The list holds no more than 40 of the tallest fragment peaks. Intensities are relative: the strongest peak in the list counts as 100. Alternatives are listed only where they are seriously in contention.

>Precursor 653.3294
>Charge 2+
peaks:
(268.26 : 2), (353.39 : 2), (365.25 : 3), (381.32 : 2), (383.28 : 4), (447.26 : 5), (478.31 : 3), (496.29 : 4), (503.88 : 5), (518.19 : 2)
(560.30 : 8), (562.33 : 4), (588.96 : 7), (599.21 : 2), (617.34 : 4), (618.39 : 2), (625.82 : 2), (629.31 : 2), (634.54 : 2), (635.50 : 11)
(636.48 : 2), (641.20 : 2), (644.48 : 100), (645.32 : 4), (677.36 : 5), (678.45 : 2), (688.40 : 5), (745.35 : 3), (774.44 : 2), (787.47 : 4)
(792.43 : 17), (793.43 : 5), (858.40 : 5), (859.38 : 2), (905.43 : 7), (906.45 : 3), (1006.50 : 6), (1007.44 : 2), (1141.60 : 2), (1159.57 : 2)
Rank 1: EGLTIDDSEKAK (0.99)
Chemical formula: C54H92N14O23
Calculated monoisotopic mass: 1304.6460 Da
Share of listed intensity explained: 71%
Backbone bonds with an ion: 7 of 11
Observed mass: 1304.644 Da
Residues the ladder does not order: S8-K12
Annotation: 383.28 (b4-H2O), 496.29 (b5-H2O), 503.88 (y9^2), 560.30 (y10^2), 562.33 (y5), 588.96 (y11^2), 629.31 (b6), 644.48 (p-H2O^2), 677.36 (y6), 678.45 (y6 M+1), 792.43 (y7), 793.43 (y7 M+1), 905.43 (y8), 906.45 (y8 M+1), 1006.50 (y9), 1007.44 (y9 M+1)

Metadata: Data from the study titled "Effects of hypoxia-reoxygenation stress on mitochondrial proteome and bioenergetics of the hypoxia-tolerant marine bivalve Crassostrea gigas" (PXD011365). The sample under study is from Magallana gigas. Recorded for this sample: material: gill mitochondria; extract: phosphoprotein-enriched mitochondrial proteins. The proteins had been digested by trypsin. The fragment scans are low resolution (about ±0.5 m/z).